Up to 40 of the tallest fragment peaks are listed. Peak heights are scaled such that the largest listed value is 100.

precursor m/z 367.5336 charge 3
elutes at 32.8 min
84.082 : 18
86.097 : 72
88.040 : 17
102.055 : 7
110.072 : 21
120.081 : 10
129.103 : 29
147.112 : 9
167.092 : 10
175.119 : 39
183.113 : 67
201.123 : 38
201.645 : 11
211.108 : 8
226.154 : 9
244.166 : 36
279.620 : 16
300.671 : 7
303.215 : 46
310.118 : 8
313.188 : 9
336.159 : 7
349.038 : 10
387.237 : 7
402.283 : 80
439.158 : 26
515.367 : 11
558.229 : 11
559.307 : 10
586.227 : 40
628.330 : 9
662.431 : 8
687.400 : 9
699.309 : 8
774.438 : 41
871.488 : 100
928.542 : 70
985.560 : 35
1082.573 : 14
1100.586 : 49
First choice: DGHEFIVKR (0.99)
Modifications: none; Formula: C49H77N15O14; Precursor error: +1.4 ppm; Protein match: Elongin-C (ELOC, Q15369); Organism: Homo sapiens; Precursor neutral mass: 1099.579 Da; Order taken from the database: none
Peak identities: y1 = 175.119, y2 = 303.215, y3 = 402.283, y3++ = 201.645, y4 = 515.367, y5 = 662.431, y7 = 928.542, y8 = 985.560, b3 = 310.118, b4 = 439.158, b5 = 586.227, b6 = 699.309, y6-H2O++ = 387.237, a1 = 88.040, a5 = 558.229, precursor = 1100.586, immonium K-NH3 = 84.082, immonium L/I = 86.097, immonium E = 102.055, immonium H = 110.072, immonium F = 120.081

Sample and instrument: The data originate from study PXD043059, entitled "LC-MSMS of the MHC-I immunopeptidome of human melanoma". Organism of origin: Homo sapiens. Conditions of this sample: extract: MHC class I immunoprecipitated peptides. No enzymatic digestion preceded the measurement of these peptides. MS used: orbitrap.